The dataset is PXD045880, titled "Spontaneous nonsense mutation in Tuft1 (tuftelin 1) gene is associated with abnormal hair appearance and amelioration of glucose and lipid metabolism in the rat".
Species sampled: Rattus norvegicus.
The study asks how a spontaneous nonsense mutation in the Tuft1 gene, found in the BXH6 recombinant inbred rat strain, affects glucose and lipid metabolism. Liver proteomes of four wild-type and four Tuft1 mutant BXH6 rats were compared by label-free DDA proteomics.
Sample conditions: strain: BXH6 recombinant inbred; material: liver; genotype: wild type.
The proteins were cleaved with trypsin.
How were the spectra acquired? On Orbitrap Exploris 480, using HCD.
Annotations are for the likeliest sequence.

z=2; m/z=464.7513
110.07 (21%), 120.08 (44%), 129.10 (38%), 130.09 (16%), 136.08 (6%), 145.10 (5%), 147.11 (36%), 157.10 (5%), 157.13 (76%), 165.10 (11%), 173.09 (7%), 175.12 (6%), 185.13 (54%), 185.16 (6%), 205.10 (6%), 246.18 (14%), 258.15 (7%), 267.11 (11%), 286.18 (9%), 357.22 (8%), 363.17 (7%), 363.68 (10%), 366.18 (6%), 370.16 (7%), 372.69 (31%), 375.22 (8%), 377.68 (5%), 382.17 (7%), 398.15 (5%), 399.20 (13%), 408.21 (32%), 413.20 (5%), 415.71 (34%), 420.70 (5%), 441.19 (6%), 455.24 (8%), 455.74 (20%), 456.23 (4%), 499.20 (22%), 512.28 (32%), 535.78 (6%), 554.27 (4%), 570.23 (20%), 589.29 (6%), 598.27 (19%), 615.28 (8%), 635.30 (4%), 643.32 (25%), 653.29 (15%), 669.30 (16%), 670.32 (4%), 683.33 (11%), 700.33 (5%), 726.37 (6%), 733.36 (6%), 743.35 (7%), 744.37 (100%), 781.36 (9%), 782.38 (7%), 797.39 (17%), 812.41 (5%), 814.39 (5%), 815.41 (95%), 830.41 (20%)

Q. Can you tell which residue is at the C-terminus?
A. Lysine (K)

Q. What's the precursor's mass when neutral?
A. Computed: 927.488 Da. Method: (m/z − 1.00728) × 2.

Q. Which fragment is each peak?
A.
  110.07 imm H
  129.10 y1-H2O
  130.09 y1-NH3
  145.10 int(AT-CO)
  147.11 y1
  157.13 a2
  173.09 int(AT)
  185.13 b2
  246.18 y2
  267.11 int(HE)
  286.18 b3
  357.22 y3-H2O
  363.68 y6-H2O++
  366.18 int(HEV)
  370.16 int(TMH)
  372.69 y6++
  375.22 y3
  398.15 int(MHE)
  399.20 b4-H2O
  408.21 y7++
  441.19 int(ATMH)
  455.74 precursor-H2O++
  499.20 int(TMHE)
  512.28 y4
  554.27 b5
  643.32 y5
  683.33 b6
  726.37 y6-H2O
  744.37 y6
  782.38 b7
  797.39 y7-H2O
  815.41 y7

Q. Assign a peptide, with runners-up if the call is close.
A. IATMHEVK
Chance of being right: 99%
Not ruled out: none